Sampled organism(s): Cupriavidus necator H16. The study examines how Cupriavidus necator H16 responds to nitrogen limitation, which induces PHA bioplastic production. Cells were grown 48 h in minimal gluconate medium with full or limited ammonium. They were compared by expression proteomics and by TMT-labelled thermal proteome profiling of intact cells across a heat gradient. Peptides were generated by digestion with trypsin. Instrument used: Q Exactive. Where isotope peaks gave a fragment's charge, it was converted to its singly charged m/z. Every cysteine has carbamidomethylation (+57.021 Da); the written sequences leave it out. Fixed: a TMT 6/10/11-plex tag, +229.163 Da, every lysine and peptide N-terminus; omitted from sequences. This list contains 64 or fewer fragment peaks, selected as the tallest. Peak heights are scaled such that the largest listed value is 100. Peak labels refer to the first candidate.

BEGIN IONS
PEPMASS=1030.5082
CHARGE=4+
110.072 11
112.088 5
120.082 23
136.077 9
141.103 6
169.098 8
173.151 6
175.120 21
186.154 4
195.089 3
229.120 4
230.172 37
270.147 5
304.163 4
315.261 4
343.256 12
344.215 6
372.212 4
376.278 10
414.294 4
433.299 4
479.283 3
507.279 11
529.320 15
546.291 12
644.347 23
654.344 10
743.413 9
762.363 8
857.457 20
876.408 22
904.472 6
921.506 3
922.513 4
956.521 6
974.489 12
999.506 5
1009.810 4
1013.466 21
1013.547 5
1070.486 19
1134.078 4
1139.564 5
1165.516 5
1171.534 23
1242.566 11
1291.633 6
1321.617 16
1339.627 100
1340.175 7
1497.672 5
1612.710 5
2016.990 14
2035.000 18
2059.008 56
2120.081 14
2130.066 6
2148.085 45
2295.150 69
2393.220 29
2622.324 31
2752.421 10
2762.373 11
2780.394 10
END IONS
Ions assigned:
ion	m/z
immonium H	110.072
immonium R-17	112.088
immonium F	120.082
immonium Y	136.077
int(PA-28)	141.103
int(PA)	169.098
y1	175.120
int(GH)	195.089
int(LD)	229.120
cleaved tag	230.172
int(TPA)	270.147
y2	304.163
a1	315.261
b1	343.256
b2	414.294
b3	529.320
y4	546.291
b4	644.347
b5	743.413
y6	762.363
b6	857.457
y7	876.408
b7	956.521
b16(2+)	974.489
y8	1013.466
b8	1013.547
y9	1070.486
b19-17(2+)	1139.564
y10	1171.534
y11	1242.566
b10	1291.633
y12-18	1321.617
y12	1339.627
b23(2+)	1340.175
y15	1612.710
b17-18	2016.990
b17	2035.000
a18	2120.081
b18-18	2130.066
b18	2148.085
b19	2295.150
b22	2622.324
b24-18	2762.373
b24	2780.394
Proposed peptide: LADDVNVGYDSINRGESLFVLDGTPATGHNTDEIER (high)
Modified residues: only the fixed ones
Theoretical neutral mass: 4118.0031 Da
Precursor mass error: +0.1 ppm
Explained intensity: 79%
Protein: Insulinase family protein (H16_A0364, Q0KEQ6)
Residues: 370-405
Organism: Cupriavidus necator
Precursor neutral mass: 4118.004 Da